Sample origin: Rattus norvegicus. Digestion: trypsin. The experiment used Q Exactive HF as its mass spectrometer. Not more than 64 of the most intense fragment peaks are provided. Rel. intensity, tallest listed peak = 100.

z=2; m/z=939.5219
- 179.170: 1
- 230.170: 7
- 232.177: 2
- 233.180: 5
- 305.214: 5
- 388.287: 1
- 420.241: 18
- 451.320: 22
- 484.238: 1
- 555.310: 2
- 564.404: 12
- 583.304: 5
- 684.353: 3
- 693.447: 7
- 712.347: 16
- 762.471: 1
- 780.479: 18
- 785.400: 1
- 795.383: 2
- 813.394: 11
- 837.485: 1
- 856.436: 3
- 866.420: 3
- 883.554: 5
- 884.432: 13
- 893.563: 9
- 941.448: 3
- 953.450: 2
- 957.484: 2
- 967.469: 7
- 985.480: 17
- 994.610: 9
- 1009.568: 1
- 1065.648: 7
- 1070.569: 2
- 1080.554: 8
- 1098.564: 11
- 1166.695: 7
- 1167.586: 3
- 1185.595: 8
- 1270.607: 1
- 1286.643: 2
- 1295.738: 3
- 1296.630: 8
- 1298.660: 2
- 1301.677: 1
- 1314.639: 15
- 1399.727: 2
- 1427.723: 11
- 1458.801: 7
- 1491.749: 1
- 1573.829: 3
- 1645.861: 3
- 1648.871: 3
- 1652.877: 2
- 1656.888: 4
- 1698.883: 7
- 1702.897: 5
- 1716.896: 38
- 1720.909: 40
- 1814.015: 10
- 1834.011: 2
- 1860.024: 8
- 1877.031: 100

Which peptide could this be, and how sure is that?
[+304.2071]-DYETATLSEIK[+304.2071]
Estimated probability: 99%

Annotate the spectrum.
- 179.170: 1 n/a
- 230.170: 7 n/a
- 232.177: 2 n/a
- 233.180: 5 n/a
- 305.214: 5 cleaved tag
- 388.287: 1 n/a
- 420.241: 18 b1
- 451.320: 22 y1
- 484.238: 1 n/a
- 555.310: 2 a2
- 564.404: 12 y2
- 583.304: 5 b2
- 684.353: 3 a3
- 693.447: 7 y3
- 712.347: 16 b3
- 762.471: 1 y4-H2O
- 780.479: 18 y4
- 785.400: 1 a4
- 795.383: 2 b4-H2O
- 813.394: 11 b4
- 837.485: 1 n/a
- 856.436: 3 a5
- 866.420: 3 b5-H2O
- 883.554: 5 n/a
- 884.432: 13 b5
- 893.563: 9 y5
- 941.448: 3 n/a
- 953.450: 2 n/a
- 957.484: 2 a6
- 967.469: 7 b6-H2O
- 985.480: 17 b6
- 994.610: 9 y6
- 1009.568: 1 n/a
- 1065.648: 7 y7
- 1070.569: 2 a7
- 1080.554: 8 b7-H2O
- 1098.564: 11 b7
- 1166.695: 7 y8
- 1167.586: 3 b8-H2O
- 1185.595: 8 b8
- 1270.607: 1 n/a
- 1286.643: 2 a9
- 1295.738: 3 y9
- 1296.630: 8 b9-H2O
- 1298.660: 2 n/a
- 1301.677: 1 n/a
- 1314.639: 15 b9
- 1399.727: 2 a10
- 1427.723: 11 b10
- 1458.801: 7 y10
- 1491.749: 1 n/a
- 1573.829: 3 n/a
- 1645.861: 3 n/a
- 1648.871: 3 n/a
- 1652.877: 2 n/a
- 1656.888: 4 n/a
- 1698.883: 7 n/a
- 1702.897: 5 n/a
- 1716.896: 38 n/a
- 1720.909: 40 n/a
- 1814.015: 10 n/a
- 1834.011: 2 n/a
- 1860.024: 8 n/a
- 1877.031: 100 n/a

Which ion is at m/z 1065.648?
Ion: y7. m/z: 1065.648. Corresponds to the last 7 residues (ATLSEIK), charge 1+.

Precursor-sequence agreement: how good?
Compared with the calculated m/z (939.5212), the error amounts to +0.7 ppm.